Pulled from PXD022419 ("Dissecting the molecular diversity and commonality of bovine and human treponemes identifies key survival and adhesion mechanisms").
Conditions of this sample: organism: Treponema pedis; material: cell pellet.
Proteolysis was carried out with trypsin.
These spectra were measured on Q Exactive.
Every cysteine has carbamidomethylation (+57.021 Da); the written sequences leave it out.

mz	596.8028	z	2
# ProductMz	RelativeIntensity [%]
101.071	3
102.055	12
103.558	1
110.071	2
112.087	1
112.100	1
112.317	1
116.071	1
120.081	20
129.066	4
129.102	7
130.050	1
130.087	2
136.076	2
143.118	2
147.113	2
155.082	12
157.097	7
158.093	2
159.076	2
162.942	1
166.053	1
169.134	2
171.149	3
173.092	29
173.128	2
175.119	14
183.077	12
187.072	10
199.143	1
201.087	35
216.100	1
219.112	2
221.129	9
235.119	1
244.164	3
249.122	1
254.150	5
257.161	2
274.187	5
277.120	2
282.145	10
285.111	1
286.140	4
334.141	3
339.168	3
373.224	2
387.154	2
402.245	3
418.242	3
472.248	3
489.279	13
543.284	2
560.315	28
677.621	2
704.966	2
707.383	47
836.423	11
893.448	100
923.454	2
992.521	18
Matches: {"EAVGEFASQVR": "confident"}
Molecular formula: C51H81N15O18
Theoretical neutral mass: 1191.5884 Da
Precursor mass error: +2.2 ppm
Matched intensity: 84%
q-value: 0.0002
From protein: Large ribosomal subunit protein uL6 (rplF, S5ZR12)
Location: 139-149
Observed mass: 1191.591 Da
Marked peaks: y8+ (893.45), y6+ (707.38), b2+ (201.09), a2+ (173.09), y5+ (560.32), Imm-F (120.08), y9+ (992.52), y1+ (175.12), y4+ (489.28), b2-H2O+ (183.08), a1+ (102.06), y7+ (836.42), int(GE) (187.07), b3-H2O+ (282.15), int(VG-CO) (129.10), int(VG) (157.10), y2+ (274.19), int(VGE) (286.14), y4-NH3+ (472.25), Imm-Q (101.07), y3+ (402.25), int(GEF) (334.14), b4-H2O+ (339.17), int(AS) (159.08), y2-NH3+ (257.16), int(FA) (219.11), y5-NH3+ (543.28), y1-NH3+ (158.09), int(EF) (277.12), int(EF-CO) (249.12), int(SQ) (216.10), Imm-R-NH3 (112.09)